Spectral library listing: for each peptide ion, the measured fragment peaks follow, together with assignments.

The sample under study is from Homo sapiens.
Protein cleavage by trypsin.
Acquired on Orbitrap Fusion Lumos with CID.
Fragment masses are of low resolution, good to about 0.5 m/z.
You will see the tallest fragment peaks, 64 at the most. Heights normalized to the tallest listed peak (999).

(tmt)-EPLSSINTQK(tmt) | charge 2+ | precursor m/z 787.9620
230.15 = 65, 331.22 = 122 "a1", 359.22 = 359 "b1", 376.24 = 100 "y1", 487.35 = 25 "y2-NH3", 504.28 = 78 "y2", 505.14 = 20 "y2 13C", 541.35 = 57 "a3",
569.30 = 62 "b3", 600.00 = 53, 604.26 = 34, 605.39 = 92 "y3", 608.86 = 137 "y9²⁺", 638.25 = 19, 656.32 = 76 "b4", 702.36 = 32 "y4-NH3",
709.12 = 41, 710.00 = 26, 718.46 = 20, 719.43 = 195 "y4", 725.43 = 23 "b5-H2O", 743.37 = 76 "b5", 744.11 = 24, 748.61 = 20,
755.89 = 124, 757.08 = 42, 760.30 = 19, 763.41 = 26, 764.90 = 60, 765.90 = 92, 768.39 = 43, 770.08 = 96,
771.24 = 29, 772.74 = 55, 775.86 = 41, 776.89 = 42, 778.82 = 133 "p-H2O²⁺", 779.43 = 180, 830.26 = 27, 832.55 = 94 "y5",
838.48 = 22 "b6-H2O", 856.48 = 86 "b6", 879.83 = 33, 919.53 = 150 "y6", 929.34 = 33, 970.53 = 61 "b7", 1006.60 = 181 "y7", 1071.51 = 54 "b8",
1119.66 = 30 "y8", 1181.63 = 34 "b9-H2O", 1198.64 = 38 "y9-H2O", 1199.56 = 119 "b9", 1200.64 = 26 "b9 13C", 1216.66 = 999 "y9", 1217.59 = 96 "y9 13C", 1327.72 = 21,
1345.72 = 88, 1399.74 = 25, 1402.65 = 20, 1416.73 = 147, 1417.72 = 164, 1418.73 = 43, 1419.79 = 128, 1420.73 = 85
Estimated confidence: 99%